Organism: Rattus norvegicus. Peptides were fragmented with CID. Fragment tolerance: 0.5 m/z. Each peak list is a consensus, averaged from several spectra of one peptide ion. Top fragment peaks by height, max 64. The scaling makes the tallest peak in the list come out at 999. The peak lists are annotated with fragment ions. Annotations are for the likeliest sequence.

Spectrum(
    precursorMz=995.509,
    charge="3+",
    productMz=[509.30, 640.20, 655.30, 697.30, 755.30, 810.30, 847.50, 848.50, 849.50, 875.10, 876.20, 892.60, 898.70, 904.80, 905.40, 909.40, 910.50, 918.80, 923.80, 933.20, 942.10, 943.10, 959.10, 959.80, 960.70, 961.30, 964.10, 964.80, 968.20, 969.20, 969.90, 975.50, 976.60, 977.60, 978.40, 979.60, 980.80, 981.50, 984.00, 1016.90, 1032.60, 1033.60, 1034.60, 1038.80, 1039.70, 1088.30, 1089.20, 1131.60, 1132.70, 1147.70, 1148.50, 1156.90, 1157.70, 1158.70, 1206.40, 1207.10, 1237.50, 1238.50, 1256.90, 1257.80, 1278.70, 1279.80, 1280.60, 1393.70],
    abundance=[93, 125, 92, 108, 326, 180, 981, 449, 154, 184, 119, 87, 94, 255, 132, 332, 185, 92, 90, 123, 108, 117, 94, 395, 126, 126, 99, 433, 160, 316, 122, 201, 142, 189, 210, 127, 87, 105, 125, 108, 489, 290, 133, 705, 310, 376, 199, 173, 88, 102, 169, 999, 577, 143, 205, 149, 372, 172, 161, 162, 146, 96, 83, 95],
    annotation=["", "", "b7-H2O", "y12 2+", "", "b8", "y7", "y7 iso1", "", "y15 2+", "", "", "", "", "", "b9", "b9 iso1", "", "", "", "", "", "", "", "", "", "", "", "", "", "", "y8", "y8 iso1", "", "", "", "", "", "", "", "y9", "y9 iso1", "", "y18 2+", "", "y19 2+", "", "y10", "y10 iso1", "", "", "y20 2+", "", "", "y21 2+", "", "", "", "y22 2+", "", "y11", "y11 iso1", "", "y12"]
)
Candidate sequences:
1) SGEAQTVHVTPENLQDFVGKPVFTVER (prob. 0.90)
Formula: C132H206N36O43
Theoretical neutral mass: 2983.5039 Da
Matched intensity: 48%
Bond coverage: 12 of 26
Protein match: Lon protease homolog, mitochondrial (Lonp1, Q924S5)
Position in protein: 719-745
Order not shown by the fragments: S1-Q5, T10-E12, N13-Q15, P21-R27